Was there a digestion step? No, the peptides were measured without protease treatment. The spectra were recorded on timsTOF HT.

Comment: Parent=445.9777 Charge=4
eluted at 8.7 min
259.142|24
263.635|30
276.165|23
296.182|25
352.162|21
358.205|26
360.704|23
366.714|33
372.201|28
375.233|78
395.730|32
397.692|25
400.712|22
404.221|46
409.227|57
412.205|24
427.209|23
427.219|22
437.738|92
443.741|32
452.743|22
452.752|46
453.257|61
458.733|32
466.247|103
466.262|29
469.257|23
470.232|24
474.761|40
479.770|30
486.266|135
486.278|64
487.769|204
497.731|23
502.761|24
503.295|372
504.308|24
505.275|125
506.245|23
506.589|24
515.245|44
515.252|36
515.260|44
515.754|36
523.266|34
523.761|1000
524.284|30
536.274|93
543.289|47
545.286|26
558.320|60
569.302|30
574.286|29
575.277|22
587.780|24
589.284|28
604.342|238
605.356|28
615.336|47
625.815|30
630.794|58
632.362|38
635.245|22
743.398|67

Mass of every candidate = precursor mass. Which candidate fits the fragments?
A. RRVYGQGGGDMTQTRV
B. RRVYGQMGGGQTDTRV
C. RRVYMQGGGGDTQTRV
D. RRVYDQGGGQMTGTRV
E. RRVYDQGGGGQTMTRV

Option A.

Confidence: 99%
What each peak is:
- 296.182: b2-NH3
- 358.205: y3-NH3
- 372.201: b6-NH3++
- 375.233: y3
- 400.712: b7-NH3++
- 409.227: b7++
- 437.738: b8++
- 466.247: b9++
- 486.266: y4-NH3
- 503.295: y4
- 515.245: b10-NH3++
- 523.761: b10++
- 558.320: b4-NH3
- 575.277: y11++
- 589.284: b11++
- 604.342: y5
- 615.336: b5-NH3
- 630.794: b12-H2O++
- 632.362: b5
- 743.398: b6-NH3